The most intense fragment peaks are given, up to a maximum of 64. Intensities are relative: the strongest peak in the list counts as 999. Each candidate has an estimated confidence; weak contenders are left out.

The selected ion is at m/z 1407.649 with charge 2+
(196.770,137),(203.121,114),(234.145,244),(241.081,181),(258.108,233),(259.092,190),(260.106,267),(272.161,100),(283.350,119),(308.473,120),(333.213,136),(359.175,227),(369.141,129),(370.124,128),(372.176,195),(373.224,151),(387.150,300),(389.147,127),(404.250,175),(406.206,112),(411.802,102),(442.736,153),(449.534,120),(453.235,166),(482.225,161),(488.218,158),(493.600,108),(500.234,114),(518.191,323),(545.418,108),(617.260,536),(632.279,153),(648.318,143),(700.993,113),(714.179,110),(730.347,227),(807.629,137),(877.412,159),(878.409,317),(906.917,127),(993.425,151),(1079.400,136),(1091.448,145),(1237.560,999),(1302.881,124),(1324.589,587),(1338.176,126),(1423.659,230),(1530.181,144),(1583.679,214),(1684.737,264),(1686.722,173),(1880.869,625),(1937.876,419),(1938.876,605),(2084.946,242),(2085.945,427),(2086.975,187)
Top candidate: VMQEEIFGPVTC(+57.02)VSPFDTEDEAVSK, confident, 99%
Mods: carbamidomethylation on C12
Theoretical neutral mass: 2813.2776 Da
Intensity explained: 72%
Bonds covered: 16 of 24
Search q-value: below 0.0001
Precursor neutral mass: 2813.283 Da
Order taken from the database: V1-Q3, P9-V10, P15-D17, T18-E19, D20-E21, S24-K25
What each peak is:
* 234.15 = y2
* 333.21 = y3
* 404.25 = y4
* 648.32 = y6
* 878.41 = y8
* 1237.56 = y11
* 1324.59 = y12
* 1423.66 = y13
* 1583.68 = y14
* 1684.74 = y15
* 1880.87 = y17
* 1937.88 = y18
* 2084.95 = y19
* 359.18 = b3
* 488.22 = b4
* 617.26 = b5
* 730.35 = b6
* 877.41 = b7
* 203.12 = a2
* 241.08 = internal EE-H2O
* 258.11 = internal QE
* 259.09 = internal EE
* 260.11 = internal MQ
* 369.14 = internal QEE-H2O
* 372.18 = internal EEI
* 387.15 = internal QEE
* 389.15 = internal MQE
* 500.23 = internal QEEI
* 518.19 = internal MQEE
* 1938.88 = y18 13C
* 2085.95 = y19 13C

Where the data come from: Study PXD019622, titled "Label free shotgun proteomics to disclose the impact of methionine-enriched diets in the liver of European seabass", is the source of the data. The biological source of the sample is Dicentrarchus labrax. Conditions of this sample: material: liver; time: 85 days of feeding. Digestion: trypsin. The experiment used Q Exactive as its mass spectrometer.